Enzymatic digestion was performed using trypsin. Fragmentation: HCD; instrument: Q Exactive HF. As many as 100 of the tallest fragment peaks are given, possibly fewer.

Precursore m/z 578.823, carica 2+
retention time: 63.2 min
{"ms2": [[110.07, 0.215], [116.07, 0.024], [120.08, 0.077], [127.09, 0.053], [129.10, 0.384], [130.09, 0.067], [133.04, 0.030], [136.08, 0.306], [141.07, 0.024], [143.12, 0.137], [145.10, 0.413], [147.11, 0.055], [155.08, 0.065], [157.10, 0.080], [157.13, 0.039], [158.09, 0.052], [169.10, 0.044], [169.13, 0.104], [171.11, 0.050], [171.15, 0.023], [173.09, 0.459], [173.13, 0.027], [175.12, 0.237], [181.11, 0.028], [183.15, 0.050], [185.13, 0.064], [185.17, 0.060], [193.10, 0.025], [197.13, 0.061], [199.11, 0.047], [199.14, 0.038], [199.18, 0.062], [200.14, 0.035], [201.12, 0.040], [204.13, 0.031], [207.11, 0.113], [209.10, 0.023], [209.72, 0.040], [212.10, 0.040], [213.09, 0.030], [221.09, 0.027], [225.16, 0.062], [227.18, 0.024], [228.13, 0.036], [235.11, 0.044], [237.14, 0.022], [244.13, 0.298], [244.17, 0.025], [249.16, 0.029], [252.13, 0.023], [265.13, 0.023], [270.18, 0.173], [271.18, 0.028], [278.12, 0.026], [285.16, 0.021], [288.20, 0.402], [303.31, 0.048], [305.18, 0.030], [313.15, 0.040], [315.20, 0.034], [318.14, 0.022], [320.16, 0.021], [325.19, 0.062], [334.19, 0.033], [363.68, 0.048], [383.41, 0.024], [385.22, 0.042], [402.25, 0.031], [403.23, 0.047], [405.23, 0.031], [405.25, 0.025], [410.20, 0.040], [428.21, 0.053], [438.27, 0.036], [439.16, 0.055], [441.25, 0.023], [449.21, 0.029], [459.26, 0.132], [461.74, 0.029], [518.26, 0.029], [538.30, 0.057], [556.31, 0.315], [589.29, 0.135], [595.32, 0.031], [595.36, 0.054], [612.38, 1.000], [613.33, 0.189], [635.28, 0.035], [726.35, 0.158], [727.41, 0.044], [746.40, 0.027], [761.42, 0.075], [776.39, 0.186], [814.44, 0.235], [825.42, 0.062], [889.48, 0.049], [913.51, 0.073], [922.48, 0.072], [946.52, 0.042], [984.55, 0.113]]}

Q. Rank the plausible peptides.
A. TAAVSDPINLR - firm, 99%

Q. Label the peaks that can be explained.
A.
ion	m/z
int AV-CO	143.12
a2	145.10
b2-H2O	155.08
y1-NH3	158.09
int AV	171.11
b2	173.09
y1	175.12
int IN-CO	200.14
int DP	213.09
int IN	228.13
b3	244.13
y2-NH3	271.18
y2	288.20
b4-H2O	325.19
y3-NH3	385.22
y3	402.25
int PINL	438.27
y5-NH3	595.36
y5	612.38
y6	727.41
y7	814.44
y8	913.51
y9	984.55

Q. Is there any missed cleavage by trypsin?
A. It has none.

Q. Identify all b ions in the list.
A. b2 and b3.